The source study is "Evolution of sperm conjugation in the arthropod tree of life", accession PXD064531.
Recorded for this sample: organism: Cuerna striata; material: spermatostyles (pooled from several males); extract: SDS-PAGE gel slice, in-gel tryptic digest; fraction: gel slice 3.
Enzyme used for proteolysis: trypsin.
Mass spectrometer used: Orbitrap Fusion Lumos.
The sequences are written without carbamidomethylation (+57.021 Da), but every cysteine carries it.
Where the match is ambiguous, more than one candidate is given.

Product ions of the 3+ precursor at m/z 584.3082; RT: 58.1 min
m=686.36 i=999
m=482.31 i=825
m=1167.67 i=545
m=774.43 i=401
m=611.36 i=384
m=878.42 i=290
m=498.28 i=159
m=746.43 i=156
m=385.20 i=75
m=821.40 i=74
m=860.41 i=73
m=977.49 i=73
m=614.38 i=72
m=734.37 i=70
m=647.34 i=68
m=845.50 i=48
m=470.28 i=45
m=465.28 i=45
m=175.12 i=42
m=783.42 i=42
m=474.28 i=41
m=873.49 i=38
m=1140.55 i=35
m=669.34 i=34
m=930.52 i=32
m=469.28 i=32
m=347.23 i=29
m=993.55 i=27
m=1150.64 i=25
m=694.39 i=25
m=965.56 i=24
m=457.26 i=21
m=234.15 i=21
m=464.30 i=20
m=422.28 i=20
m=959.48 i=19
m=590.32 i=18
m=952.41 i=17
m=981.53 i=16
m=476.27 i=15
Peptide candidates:
  RNNLLYVGSSGNELSK [very high]
Modified residues: none
Formula: C74H123N23O26
Share of listed intensity explained: 43%
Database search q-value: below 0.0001
Precursor neutral mass: 1749.903 Da
Residues the ladder does not order: R1-N3, S15-K16
Peak annotations:
m=686.36 i=999 none
m=482.31 i=825 none
m=1167.67 i=545 none
m=774.43 i=401 b6
m=611.36 i=384 b5
m=878.42 i=290 y9
m=498.28 i=159 b4
m=746.43 i=156 a6
m=385.20 i=75 b3
m=821.40 i=74 y8
m=860.41 i=73 y9-H2O
m=977.49 i=73 y10
m=614.38 i=72 none
m=734.37 i=70 y7
m=647.34 i=68 y6
m=845.50 i=48 a7
m=470.28 i=45 a4
m=465.28 i=45 none
m=175.12 i=42 none
m=783.42 i=42 none
m=474.28 i=41 none
m=873.49 i=38 b7
m=1140.55 i=35 y11
m=669.34 i=34 none
m=930.52 i=32 b8
m=469.28 i=32 none
m=347.23 i=29 y3
m=993.55 i=27 none
m=1150.64 i=25 none
m=694.39 i=25 none
m=965.56 i=24 none
m=457.26 i=21 none
m=234.15 i=21 y2
m=464.30 i=20 none
m=422.28 i=20 none
m=959.48 i=19 y10-H2O
m=590.32 i=18 y5
m=952.41 i=17 none
m=981.53 i=16 none
m=476.27 i=15 y4